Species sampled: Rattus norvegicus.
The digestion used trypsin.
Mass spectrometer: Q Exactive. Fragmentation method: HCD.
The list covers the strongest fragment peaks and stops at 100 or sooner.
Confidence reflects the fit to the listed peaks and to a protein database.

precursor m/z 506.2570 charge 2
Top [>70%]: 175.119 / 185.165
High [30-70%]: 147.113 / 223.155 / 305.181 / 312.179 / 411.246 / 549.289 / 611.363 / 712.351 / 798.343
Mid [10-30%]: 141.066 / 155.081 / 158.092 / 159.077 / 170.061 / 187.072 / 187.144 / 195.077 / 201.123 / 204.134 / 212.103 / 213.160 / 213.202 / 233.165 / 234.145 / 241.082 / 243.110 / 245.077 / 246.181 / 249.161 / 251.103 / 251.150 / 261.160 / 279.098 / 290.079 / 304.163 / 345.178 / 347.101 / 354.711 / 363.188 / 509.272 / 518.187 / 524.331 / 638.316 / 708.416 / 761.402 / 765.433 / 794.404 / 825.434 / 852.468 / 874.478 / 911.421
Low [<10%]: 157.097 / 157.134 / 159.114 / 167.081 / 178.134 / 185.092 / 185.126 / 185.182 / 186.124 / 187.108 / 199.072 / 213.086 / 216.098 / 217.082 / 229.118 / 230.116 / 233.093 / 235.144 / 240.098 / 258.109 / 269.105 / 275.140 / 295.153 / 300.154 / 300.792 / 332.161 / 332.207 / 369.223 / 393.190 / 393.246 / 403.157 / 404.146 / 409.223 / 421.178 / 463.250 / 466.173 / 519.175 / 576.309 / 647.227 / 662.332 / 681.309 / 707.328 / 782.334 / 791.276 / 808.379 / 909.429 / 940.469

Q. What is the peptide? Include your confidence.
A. ADLYSVESK
Match confidence: 90%

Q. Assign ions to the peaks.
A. [(147.113, "y1"), (159.077, "a2"), (187.072, "b2"), (234.145, "y2"), (300.154, "b3"), (345.178, "y3-H2O"), (363.188, "y3"), (549.289, "y5"), (712.351, "y6"), (825.434, "y7"), (940.469, "y8")]
Likely also present: QEYDESGPSIVHR/3 at m/z 506.24, with y1 175.119, b2 258.109, y2 312.179, y3 411.246, y4 524.331, y5 611.363, y6 708.416, y7 765.433, y8 852.468